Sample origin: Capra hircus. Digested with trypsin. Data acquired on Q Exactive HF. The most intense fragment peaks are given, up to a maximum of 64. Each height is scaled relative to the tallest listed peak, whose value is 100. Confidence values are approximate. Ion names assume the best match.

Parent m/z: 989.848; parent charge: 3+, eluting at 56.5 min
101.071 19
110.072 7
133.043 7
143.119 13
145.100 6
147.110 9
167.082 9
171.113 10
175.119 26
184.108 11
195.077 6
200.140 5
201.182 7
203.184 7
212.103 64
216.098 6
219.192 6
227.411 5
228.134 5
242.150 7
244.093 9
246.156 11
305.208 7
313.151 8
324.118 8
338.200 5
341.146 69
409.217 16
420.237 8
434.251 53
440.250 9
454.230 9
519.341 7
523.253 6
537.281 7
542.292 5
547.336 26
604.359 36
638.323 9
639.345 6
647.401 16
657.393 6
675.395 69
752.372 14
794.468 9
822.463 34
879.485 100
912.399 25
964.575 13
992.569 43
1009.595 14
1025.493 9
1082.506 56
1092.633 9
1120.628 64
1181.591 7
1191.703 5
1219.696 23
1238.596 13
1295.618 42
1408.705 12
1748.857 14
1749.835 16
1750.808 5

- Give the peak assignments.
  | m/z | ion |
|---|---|
| 175.119 | y1 |
| 246.156 | y2 |
| 409.217 | y3 |
| 537.281 | y4 |
| 638.323 | y5 |
| 752.372 | y6 |
| 912.399 | y7 |
| 1025.493 | y8 |
| 1082.506 | y9 |
| 1181.591 | y10 |
| 1238.596 | y11 |
| 1295.618 | y12 |
| 1408.705 | y13 |
| 1748.857 | y16 |
| 434.251 | b1 |
| 547.336 | b2 |
| 604.359 | b3 |
| 675.395 | b4 |
| 822.463 | b5 |
| 879.485 | b6 |
| 992.569 | b7 |
| 1120.628 | b8 |
| 1219.696 | b9 |
| 657.393 | b4-H2O |
| 519.341 | a2 |
| 647.401 | a4 |
| 794.468 | a5 |
| 964.575 | a7 |
| 1092.633 | a8 |
| 1191.703 | a9 |
| 143.119 | internal LG-CO |
| 171.113 | internal LG |
| 184.108 | internal PN-CO |
| 200.140 | internal QV-CO |
| 212.103 | internal PN |
| 216.098 | internal NT |
| 228.134 | internal QV |
| 242.150 | internal LQ |
| 244.093 | internal NE |
| 341.146 | internal PNE |
| 454.230 | internal PNEL |
| 101.071 | immonium Q |
| 133.043 | immonium C(cam) |

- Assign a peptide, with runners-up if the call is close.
  (itraq8)-ELGAFGLQVPNELGGVGLC(cam)NTQYAR
Confidence: confident

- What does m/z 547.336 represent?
  The ion observed at m/z 547.336 is b2. It represents the first 2 residues (EL), charge 1+.

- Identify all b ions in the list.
  b1, b2, b3, b4, b5, b6, b7, b8 and b9.

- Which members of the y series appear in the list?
  y1, y2, y3, y4, y5, y6, y7, y8, y9, y10, y11, y12, y13 and y16.